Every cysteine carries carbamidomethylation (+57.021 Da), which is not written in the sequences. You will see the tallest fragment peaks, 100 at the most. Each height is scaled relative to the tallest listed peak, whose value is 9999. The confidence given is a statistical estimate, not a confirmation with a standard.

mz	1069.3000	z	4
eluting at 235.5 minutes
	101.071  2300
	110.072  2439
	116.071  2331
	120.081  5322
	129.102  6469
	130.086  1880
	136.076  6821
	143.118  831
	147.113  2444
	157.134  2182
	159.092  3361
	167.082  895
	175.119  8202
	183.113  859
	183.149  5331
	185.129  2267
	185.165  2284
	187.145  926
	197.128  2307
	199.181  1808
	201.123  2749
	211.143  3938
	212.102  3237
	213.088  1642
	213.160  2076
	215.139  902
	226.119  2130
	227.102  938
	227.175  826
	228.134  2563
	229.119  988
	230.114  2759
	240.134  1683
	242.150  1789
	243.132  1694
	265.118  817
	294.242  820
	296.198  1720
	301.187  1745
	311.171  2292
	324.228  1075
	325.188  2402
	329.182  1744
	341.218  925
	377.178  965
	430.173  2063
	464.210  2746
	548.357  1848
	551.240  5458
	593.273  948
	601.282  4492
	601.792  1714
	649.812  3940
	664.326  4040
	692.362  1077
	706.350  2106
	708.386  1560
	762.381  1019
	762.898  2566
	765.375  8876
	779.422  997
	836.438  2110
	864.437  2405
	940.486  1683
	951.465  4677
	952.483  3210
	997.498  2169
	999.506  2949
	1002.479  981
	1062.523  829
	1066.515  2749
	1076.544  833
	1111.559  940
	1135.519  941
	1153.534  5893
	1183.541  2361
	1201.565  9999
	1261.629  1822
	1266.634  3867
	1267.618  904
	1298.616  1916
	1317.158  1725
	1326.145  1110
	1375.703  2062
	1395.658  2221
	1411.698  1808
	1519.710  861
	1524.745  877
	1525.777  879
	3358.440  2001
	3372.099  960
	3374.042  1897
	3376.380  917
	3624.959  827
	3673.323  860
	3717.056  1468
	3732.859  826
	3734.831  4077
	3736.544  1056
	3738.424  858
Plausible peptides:
  LAIIHCAGYSDPILVQTLWQDIIEKELSDSVTLSSSDR with an M+1 precursor (confidence 80%)
  LAIIHCAGYSDPILVQ[+0.9840]TLWQDIIEKELSDSVTLSSSDR (confidence 5%)
Deamidation and a 13C precursor both add about 1 Da.
Neutral mass: 4273.171 Da (M+1 peak)
Identified fragments (best match):
m/z 175.119: y1
m/z 377.178: y3
m/z 464.210: y4
m/z 551.240: y5
m/z 664.326: y6
m/z 765.375: y7
m/z 864.437: y8
m/z 951.465: y9
m/z 1153.534: y11
m/z 1395.658: y13
m/z 762.381: y14(2+)
m/z 997.498: y18(2+)
m/z 1261.629: y22(2+)
m/z 185.129: b2
m/z 548.357: b5
m/z 708.386: b6
m/z 779.422: b7
m/z 836.438: b8
m/z 999.506: b9
m/z 1201.565: b11
m/z 601.282: b11(2+)
m/z 1298.616: b12
m/z 649.812: b12(2+)
m/z 1411.698: b13
m/z 706.350: b13(2+)
m/z 762.898: b14(2+)
m/z 1375.703: b24(2+)
m/z 1135.519: y11-H2O
m/z 1317.158: y23-NH3(2+)
m/z 1183.541: b11-H2O
m/z 157.134: a2
m/z 183.113: internal-LS-H2O
m/z 183.149: internal-PI-CO
m/z 185.165: internal-LV-CO
m/z 187.145: internal-TL-CO
m/z 197.128: internal-TL-H2O
m/z 199.181: internal-II-CO
m/z 201.123: internal-LS
m/z 211.143: internal-PI
m/z 212.102: internal-QT-H2O
m/z 213.088: internal-DP
m/z 213.160: internal-LV
m/z 215.139: internal-TL
m/z 227.175: internal-II
m/z 228.134: internal-VQ
m/z 229.119: internal-DI
m/z 230.114: internal-QT
m/z 243.132: internal-IE
m/z 311.171: internal-VQT-H2O
m/z 324.228: internal-PIL
m/z 329.182: internal-VQT
m/z 341.218: internal-LVQ
m/z 430.173: internal-WQD
m/z 101.071: immonium Q
m/z 110.072: immonium H
m/z 136.076: immonium Y
m/z 159.092: immonium W

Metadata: The biological source of the sample is Homo sapiens. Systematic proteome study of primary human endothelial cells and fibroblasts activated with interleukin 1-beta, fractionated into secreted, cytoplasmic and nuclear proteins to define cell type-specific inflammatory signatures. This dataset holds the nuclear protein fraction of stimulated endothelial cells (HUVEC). Recorded for this sample: strain: HUVEC (primary human umbilical vein endothelial cells); material: endothelial cells; treatment: interleukin 1-beta; extract: nuclear protein fraction; method: label-free DDA, Q Exactive. Proteins were cut into peptides with trypsin. How were the ions fragmented? By HCD.